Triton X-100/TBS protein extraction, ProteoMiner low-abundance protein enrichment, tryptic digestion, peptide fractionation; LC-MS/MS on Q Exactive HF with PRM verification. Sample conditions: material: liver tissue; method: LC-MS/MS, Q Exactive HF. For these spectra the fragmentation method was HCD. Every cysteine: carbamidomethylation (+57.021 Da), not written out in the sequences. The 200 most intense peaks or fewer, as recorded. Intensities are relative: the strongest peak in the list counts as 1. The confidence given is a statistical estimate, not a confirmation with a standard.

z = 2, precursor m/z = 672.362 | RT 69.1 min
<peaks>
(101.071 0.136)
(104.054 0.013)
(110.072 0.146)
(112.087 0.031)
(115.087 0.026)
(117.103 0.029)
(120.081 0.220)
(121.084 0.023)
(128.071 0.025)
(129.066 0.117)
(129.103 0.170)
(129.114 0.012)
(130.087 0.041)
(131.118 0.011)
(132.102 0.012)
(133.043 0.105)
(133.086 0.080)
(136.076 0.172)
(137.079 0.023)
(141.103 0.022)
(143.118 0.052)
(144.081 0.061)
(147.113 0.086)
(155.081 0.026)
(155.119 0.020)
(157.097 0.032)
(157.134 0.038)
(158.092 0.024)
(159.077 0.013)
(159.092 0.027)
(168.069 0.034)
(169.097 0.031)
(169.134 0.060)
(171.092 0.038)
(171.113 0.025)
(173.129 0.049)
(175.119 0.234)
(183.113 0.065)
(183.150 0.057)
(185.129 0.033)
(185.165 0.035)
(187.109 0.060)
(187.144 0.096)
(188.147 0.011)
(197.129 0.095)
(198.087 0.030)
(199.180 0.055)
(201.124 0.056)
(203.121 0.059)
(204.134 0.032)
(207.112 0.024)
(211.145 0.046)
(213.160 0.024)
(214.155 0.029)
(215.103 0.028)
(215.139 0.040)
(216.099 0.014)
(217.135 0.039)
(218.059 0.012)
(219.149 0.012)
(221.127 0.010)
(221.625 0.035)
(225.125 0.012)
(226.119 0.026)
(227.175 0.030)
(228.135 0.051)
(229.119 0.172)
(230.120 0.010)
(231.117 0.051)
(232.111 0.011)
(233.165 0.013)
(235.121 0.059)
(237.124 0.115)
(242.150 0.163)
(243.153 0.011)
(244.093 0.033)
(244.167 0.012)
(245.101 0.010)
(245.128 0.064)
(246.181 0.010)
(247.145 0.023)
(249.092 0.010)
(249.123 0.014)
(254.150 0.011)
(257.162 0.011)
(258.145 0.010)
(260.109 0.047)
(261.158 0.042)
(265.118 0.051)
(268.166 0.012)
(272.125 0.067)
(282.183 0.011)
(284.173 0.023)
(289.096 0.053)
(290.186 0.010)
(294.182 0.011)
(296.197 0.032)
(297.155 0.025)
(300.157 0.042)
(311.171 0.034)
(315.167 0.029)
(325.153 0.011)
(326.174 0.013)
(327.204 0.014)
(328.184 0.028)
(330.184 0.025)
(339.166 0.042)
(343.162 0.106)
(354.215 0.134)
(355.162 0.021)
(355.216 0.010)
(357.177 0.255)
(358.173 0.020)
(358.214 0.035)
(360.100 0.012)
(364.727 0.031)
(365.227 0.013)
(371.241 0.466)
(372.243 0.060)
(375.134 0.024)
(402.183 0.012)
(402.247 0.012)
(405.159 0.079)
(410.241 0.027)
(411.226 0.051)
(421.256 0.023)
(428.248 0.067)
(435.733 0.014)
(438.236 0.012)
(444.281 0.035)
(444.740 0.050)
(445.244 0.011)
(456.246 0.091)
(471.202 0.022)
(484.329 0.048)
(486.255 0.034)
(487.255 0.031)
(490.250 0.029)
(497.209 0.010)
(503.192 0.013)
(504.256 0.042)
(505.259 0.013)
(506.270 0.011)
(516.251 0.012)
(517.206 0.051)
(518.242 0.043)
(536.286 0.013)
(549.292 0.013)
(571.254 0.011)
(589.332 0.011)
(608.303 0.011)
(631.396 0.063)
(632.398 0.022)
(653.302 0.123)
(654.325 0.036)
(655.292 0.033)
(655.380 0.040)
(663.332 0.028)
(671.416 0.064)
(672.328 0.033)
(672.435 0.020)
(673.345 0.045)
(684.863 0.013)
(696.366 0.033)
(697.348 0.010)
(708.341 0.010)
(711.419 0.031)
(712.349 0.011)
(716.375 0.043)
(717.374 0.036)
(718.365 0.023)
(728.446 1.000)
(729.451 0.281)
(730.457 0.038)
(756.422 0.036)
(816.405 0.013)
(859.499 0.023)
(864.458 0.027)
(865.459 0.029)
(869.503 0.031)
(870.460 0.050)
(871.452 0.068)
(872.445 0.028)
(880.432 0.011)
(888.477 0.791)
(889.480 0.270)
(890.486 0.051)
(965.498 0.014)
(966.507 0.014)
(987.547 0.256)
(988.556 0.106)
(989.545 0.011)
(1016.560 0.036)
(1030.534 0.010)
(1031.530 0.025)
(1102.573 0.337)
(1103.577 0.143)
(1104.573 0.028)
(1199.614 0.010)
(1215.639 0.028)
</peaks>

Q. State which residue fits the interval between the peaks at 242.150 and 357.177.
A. The match is aspartate (D): gap 115.027, residue mass 115.027.

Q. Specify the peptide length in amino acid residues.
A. The peptide has 12 residues.

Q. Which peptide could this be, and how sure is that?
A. GALDVCPFIPVR 99%

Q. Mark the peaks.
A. 101.071 a2, 112.087 immonium R-NH3, 120.081 immonium F, 121.084 immonium F iso1, 129.066 b2, 129.114 immonium R, 133.043 immonium C(cam), 157.134 AL-CO internal, 158.092 y1-NH3, 169.134 PV-CO internal, 175.119 y1, 183.150 IP-CO internal, 185.129 AL internal, 187.109 DV-CO internal, 197.129 PV internal, 201.124 LD-CO internal, 211.145 IP internal, 214.155 a3, 215.103 DV internal, 217.135 PF-CO internal, 229.119 LD internal, 230.120 LD internal iso1, 232.111 VC-CO internal, 233.165 FI-CO internal, 242.150 b3, 243.153 b3 iso1, 245.128 PF internal, 257.162 y2-NH3, 260.109 VC internal, 261.158 FI internal, 300.157 ALD internal, 328.184 LDV internal, 339.166 b4-H2O, 354.215 y3-NH3, 355.216 y3-NH3 iso1, 357.177 b4, 358.214 PFI internal, 364.727 y6²⁺, 365.227 y6²⁺ iso1, 371.241 y3, 372.243 y3 iso1, 375.134 DVC internal, 405.159 CPF internal, 428.248 a5, 438.236 b5-H2O, 444.740 y7²⁺, 445.244 y7²⁺ iso1, 456.246 b5, 484.329 y4, 518.242 CPFI internal, 631.396 y5, 632.398 y5 iso1, 711.419 y6-NH3, 728.446 y6, 729.451 y6 iso1, 730.457 y6 iso2, 871.452 y7-NH3, 888.477 y7, 889.480 y7 iso1, 890.486 y7 iso2, 987.547 y8, 988.556 y8 iso1, 1102.573 y9, 1103.577 y9 iso1, 1104.573 y9 iso2

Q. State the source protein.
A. Formimidoyltransferase-cyclodeaminase (FTCD, O95954), residues 86 to 97.

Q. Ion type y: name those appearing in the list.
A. y1, y3, y4, y5, y6, y7, y8 and y9.